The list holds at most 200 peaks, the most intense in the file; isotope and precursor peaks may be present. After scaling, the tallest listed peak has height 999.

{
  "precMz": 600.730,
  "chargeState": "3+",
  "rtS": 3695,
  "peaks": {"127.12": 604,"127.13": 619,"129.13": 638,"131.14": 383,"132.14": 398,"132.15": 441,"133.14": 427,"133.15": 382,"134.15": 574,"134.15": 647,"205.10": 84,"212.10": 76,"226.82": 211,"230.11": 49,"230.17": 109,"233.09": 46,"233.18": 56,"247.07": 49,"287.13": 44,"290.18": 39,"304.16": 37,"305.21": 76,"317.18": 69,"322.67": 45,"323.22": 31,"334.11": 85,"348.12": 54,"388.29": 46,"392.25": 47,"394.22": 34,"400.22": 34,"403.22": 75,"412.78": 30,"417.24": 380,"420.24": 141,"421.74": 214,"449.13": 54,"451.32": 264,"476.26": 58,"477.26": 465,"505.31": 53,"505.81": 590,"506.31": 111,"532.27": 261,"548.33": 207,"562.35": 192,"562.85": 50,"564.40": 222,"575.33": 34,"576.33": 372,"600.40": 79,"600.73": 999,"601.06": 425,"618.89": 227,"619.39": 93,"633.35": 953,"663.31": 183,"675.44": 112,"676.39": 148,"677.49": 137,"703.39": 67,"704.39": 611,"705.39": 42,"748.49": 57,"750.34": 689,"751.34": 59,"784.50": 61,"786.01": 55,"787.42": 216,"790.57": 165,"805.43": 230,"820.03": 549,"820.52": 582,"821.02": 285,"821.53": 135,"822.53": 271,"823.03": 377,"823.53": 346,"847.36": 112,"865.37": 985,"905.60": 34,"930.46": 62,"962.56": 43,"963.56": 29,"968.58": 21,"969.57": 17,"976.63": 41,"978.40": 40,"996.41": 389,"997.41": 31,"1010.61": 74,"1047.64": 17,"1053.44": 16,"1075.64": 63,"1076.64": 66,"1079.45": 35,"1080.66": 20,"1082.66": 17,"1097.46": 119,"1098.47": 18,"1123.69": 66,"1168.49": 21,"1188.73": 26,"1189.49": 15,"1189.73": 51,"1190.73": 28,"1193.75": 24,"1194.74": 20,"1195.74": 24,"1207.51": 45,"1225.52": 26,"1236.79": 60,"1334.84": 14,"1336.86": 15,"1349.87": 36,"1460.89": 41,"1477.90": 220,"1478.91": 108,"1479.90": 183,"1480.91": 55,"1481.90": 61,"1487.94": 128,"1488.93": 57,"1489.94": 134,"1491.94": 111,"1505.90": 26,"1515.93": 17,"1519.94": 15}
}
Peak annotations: y1 +K(+304.21) at 451.32 | y2 +I at 564.40 | y3 +I at 677.49 | y4 +I at 790.57 | y5 +D at 905.60 | y6 +A at 976.63 | b1 +(+304.21)-S at 392.25 | b2(2+) +K(+304.21) at 412.78 | b4 +AD at 1010.61 | b4(2+) at 505.81 | b5 +I at 1123.69 | b5(2+) at 562.35 | b6 +I at 1236.79 | b6(2+) at 618.89 | b7 +I at 1349.87 | b7(2+) at 675.44 | precursor(3+) at 600.73 | tag ion at 305.21 | reporter ion at 127.12 | reporter ion at 127.13 | reporter ion at 129.13 | reporter ion at 131.14 | reporter ion at 132.14 | reporter ion at 132.15 | reporter ion at 133.14 | reporter ion at 133.15 | reporter ion at 134.15 | reporter ion at 134.15 | b4(2+)+i at 506.31 | b5(2+)+i at 562.85 | precursor(3+)+i at 601.06 | b6(2+)+i at 619.39
Match: (+304.21)-SK(+304.21)ADIIIK(+304.21)
Estimated confidence: 99%
PTMs: a TMTpro tag on the N-terminus, a TMTpro tag on K2 and a TMTpro tag on K8
Protein's organism: Bdellovibrio bacteriovorus
Order not fixed by the main ion series: none
Likely co-fragmented peptide: (+304.21)-DGVGATMDSMDLER (3+), giving y2 at 304.16 | y3 at 417.24 | b2 at 477.26 | y4 at 532.27 | b3 at 576.33 | b4 at 633.35 | y5 at 663.31 | b5 at 704.39 | y6 at 750.34 | b6 at 805.43 | y7 at 865.37 | y8 at 996.41 | y9 at 1097.46 | y10 at 1168.49 | y11 at 1225.52

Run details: Source organism: Bdellovibrio bacteriovorus HD100. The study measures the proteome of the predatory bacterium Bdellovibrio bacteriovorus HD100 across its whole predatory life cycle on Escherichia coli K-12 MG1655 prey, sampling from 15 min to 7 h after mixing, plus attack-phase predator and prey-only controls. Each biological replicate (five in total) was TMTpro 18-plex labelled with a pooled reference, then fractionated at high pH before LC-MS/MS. Experimental condition: strain: HD100 and K-12 MG1655; material: cell pellet; genotype: wild type; medium: Ca/HEPES buffer. The protein sample was treated with trypsin for digestion. Acquisition was done on Orbitrap Fusion Lumos.